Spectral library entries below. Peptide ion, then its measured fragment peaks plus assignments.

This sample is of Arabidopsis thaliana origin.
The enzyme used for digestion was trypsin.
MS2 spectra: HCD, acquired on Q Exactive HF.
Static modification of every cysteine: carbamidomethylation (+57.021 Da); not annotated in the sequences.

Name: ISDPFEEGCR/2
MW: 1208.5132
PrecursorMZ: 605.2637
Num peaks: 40
120.08 198 F immonium
129.10 70
136.08 42
143.12 119
147.11 62
173.13 190 a2
175.12 98 y1
183.11 63 b2-H2O
185.09 70 internal DP-CO
201.12 310 b2
208.60 89
213.09 59 internal DP
217.13 139 internal PF-CO
229.12 79
245.13 98 internal PF
274.19 47
290.19 46
298.14 165 b3-H2O
302.08 44
316.15 106 b3
374.17 48 internal PFE
392.17 200 y3
417.20 55
447.69 738 y7²⁺
489.20 44 internal DPFE
490.73 157
505.21 137 y8²⁺
521.21 252 y4
568.27 56
595.76 39
632.25 46 y5-H2O
650.26 312 y5
705.33 69
797.32 293 y6
833.39 119
891.42 41
894.38 999 y7
980.45 70
1009.40 255 y8
1096.44 309 y9
Assignment confidence: 99%

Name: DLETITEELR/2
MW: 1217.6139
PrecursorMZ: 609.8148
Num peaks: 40
102.06 33 E immonium
141.10 18
175.12 74 y1
183.11 43
185.09 21
187.14 30 internal TI-CO
201.12 999 a2
203.10 18 internal ET-CO
208.58 35
213.09 88 internal ET-H2O
215.14 30 internal TI
229.12 449 b2
231.10 57 internal ET
243.13 26 internal LE
280.16 27
288.20 128 y2
301.96 16
308.16 19
326.17 34
330.17 18 a3
340.15 17 b3-H2O
358.16 131 b3
372.18 14 internal EEL
409.21 17
417.25 93 y3
423.19 22
427.22 22
441.20 189 b4-H2O
459.21 91 b4
477.75 16
526.28 19
546.29 125 y4
554.28 42 b5-H2O
629.33 18 y5-H2O
647.34 617 y5
760.42 267 y6
843.46 14 y7-H2O
861.47 442 y7
972.50 87 y8-H2O
990.51 285 y8
Assignment confidence: 99%

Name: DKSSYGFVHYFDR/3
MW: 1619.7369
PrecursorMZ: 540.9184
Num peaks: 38
100.53 46
110.07 490 H immonium
113.37 45
120.08 372 F immonium
129.10 999
136.08 350 Y immonium
147.11 60
175.12 419 y1
184.11 53
201.12 50
209.09 72
209.10 74
220.71 48
226.12 353 b2-H2O
229.32 53
244.13 112 b2
279.10 61
302.09 467
331.16 48
345.16 50
369.17 232 y5²⁺
395.16 51
425.26 73
431.24 50
437.22 81 y3
520.75 100 y8²⁺
585.32 56
600.28 296 y4
602.79 65
611.34 86
645.80 76 y10²⁺
646.81 56
682.38 104
689.31 270 y11²⁺
737.34 513 y5
836.40 279 y6
837.39 92
1040.50 83 y8
Assignment confidence: 99%